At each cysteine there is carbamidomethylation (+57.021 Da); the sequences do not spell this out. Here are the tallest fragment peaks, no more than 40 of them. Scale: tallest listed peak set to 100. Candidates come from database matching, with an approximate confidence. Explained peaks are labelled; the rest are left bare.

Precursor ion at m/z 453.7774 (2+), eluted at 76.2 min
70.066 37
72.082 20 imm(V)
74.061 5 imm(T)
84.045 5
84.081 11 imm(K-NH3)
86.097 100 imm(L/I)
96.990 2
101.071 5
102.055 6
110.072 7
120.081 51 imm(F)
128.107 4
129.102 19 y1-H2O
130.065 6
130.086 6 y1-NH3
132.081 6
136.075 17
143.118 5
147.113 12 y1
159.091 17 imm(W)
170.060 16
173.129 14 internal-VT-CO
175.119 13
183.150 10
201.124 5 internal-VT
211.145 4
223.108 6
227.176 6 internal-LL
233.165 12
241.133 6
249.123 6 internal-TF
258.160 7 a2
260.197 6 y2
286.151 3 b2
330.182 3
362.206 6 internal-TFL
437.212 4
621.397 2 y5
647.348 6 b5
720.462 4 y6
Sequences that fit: {"WVTFLLK": "firm"}
Modifications: none
Calculated mass: 905.5375 Da
Mass error: +3.1 ppm
Explained intensity: 64%
Bond coverage: 4 of 6
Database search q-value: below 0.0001
Species: Homo sapiens
Observed mass: 905.540 Da
Residues whose order the peaks leave open: T3-L5

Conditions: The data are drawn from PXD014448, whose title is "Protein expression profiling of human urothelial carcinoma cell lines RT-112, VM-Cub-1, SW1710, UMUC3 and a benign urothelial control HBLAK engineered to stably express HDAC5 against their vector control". Taxon: Homo sapiens. Cells lysed in urea/thiourea/CHAPS buffer, proteins stacked in acrylamide gel, in-gel trypsin digestion; label-free LC-MS on Ultimate 3000 RSLC with 2 h gradient and Q Exactive Plus, data-dependent top10; MaxQuant LFQ. The proteins had been digested by trypsin. The data were collected using HCD fragmentation.